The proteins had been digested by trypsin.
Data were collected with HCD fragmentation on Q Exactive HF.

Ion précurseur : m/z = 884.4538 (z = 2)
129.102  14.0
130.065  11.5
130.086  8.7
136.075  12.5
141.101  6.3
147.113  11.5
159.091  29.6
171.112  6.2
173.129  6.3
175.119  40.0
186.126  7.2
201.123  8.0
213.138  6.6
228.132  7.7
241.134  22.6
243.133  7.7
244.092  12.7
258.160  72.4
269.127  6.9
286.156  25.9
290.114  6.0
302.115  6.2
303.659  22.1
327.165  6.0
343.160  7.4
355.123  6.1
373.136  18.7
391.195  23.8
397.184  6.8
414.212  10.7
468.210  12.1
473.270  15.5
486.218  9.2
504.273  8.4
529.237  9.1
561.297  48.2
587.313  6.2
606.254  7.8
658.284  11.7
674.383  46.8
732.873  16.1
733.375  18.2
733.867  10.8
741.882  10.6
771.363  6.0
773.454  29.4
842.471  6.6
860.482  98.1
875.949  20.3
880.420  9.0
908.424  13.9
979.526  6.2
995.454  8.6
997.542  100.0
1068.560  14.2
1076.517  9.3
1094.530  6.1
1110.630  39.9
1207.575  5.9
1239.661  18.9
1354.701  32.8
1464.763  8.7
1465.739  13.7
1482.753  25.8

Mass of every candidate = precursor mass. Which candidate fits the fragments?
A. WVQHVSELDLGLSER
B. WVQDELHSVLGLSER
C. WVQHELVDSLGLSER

Choice B, WVQDELHSVLGLSER.

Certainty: 0.99
Ions assigned:
159.091: imm W
171.112: internal LG
173.129: internal LS-CO
175.119: y1
201.123: internal LS
228.132: internal VQ
243.133: internal EL
244.092: internal QD
258.160: a2
286.156: b2
343.160: internal VQD
355.123: internal QDE-H2O
373.136: internal QDE
391.195: y3
397.184: b3-NH3
414.212: b3
486.218: internal QDEL
504.273: y4
529.237: b4
561.297: y5
658.284: b5
674.383: y6
732.873: b13^2
733.375: y13-NH3^2
741.882: y13^2
771.363: b6
773.454: y7
842.471: y8-H2O
860.482: y8
875.949: prec-NH3^2
908.424: b7
979.526: y9-H2O
995.454: b8
997.542: y9
1076.517: b9-H2O
1094.530: b9
1110.630: y10
1239.661: y11
1354.701: y12
1464.763: b13
1465.739: y13-NH3
1482.753: y13